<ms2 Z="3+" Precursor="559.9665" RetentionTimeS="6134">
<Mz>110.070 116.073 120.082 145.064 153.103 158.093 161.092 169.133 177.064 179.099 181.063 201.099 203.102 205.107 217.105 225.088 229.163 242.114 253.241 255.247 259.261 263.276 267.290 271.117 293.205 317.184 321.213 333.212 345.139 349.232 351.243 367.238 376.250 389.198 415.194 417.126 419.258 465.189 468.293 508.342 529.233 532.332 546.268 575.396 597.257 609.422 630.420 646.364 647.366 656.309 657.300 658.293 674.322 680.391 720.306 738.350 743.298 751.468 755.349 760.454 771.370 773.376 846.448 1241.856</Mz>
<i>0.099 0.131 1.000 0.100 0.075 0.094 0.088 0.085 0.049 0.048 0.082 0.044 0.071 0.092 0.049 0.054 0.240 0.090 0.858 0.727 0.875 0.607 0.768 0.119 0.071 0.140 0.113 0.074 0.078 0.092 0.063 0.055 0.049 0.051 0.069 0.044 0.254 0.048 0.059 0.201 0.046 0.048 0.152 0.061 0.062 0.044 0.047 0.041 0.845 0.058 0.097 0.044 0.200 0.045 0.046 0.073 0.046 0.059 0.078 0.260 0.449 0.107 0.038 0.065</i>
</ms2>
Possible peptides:
#1 [+304.2071]-NIDLFPQNQER [confident]
Calculated monoisotopic mass: 1676.8807 Da
Error: -1.8 ppm
Intensity explained: 33%
Cleavages seen: 7 of 10
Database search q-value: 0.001
Observed mass: 1676.878 Da
Residues the ladder does not order: N8-R11
Annotated peaks: 120.082 (imm. F); 158.093 (y1-NH3); 415.194 (y3-NH3); 419.258 (b1); 529.233 (y4-NH3); 532.332 (b2); 546.268 (y4); 647.366 (b3); 656.309 (y5-H2O); 657.300 (y5-NH3); 674.322 (y5); 760.454 (b4); 771.370 (y6)

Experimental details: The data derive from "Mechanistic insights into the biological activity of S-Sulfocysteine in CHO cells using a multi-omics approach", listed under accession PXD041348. Sample: Cricetulus griseus. The sample: run type: fraction series; strain: CHO-K1 GS; material: cells; extract: tryptic peptides, high pH reversed-phase fraction; fraction: fraction 2. Digested with trypsin. Tandem mass spectra were obtained on timsTOF Pro.